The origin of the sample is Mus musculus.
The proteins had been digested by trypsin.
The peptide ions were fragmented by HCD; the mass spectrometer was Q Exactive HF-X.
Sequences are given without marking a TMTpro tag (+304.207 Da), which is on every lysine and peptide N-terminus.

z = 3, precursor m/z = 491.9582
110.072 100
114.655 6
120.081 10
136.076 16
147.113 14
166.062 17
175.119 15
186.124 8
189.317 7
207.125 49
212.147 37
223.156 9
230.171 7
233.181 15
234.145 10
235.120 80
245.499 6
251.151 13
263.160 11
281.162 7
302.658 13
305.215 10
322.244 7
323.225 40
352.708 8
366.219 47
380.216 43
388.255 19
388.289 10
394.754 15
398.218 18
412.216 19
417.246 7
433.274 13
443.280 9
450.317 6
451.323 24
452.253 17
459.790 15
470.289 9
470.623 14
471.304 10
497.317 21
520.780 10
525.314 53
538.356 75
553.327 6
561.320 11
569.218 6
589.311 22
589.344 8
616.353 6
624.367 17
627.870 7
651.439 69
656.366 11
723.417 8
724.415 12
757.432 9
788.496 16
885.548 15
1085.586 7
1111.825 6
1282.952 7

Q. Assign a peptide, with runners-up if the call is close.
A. M[Oxidation]HPHLSK
How sure: 0.99
Other possibilities: nothing close

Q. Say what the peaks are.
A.
110.072,imm(H)
305.215,whole tag
394.754,y4++
412.216,b4++
443.280,y5++
451.323,y1
452.253,b1
470.623,p-CH4SO+++
525.314,b2-CH4SO
538.356,y2
561.320,a2
589.311,b2
651.439,y3
788.496,y4
885.548,y5

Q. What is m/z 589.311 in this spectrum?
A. That peak, m/z 589.311, is b2: the first 2 residues (MH), charge 1+.

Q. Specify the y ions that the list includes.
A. y1, y2, y3, y4 and y5.